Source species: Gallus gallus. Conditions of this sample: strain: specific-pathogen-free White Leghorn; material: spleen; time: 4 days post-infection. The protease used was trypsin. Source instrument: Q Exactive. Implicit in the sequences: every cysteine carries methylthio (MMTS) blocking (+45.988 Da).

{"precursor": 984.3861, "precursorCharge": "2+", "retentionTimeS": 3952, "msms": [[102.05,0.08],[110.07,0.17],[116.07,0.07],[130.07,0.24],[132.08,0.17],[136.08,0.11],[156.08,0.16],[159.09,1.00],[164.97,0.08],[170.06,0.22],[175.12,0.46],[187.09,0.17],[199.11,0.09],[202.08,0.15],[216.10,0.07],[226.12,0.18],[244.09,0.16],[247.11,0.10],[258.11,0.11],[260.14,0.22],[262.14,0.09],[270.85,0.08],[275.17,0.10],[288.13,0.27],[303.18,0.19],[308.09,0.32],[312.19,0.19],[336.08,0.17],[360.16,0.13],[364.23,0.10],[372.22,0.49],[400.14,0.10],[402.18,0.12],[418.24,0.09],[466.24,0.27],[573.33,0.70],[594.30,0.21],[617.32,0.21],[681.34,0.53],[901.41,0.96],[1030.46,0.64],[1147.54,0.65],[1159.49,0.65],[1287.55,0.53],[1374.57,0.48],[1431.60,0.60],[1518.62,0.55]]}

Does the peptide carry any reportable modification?
No.

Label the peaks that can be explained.
- y1+ +R, 175.12
- y2+ +Q, 303.18
- y3+ +Y, 466.24
- y4+ +Q, 594.30
- y5+ +S, 681.34
- y7+ +GY, 901.41
- y8+ +E, 1030.46
- y9+ +E, 1159.49
- y10+ +Q, 1287.55
- y11+ +S, 1374.57
- y12+ +G, 1431.60
- y13+ +S, 1518.62
- b2+ +WC, 336.08
- a2+, 308.09
- internal NS, 202.08
- internal SQ, 216.10
- internal QE, 258.11
- immonium E, 102.05
- immonium Y, 136.08
- immonium W, 159.09

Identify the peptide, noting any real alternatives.
WCNSGSQEEGYSQYQR, 99%

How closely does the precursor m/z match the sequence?
The error is +0.1 ppm relative to the theoretical m/z of 984.3860.

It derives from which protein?
THO complex 7 (THOC7, F1N915), residues 37 to 52.

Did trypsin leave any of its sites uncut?
No.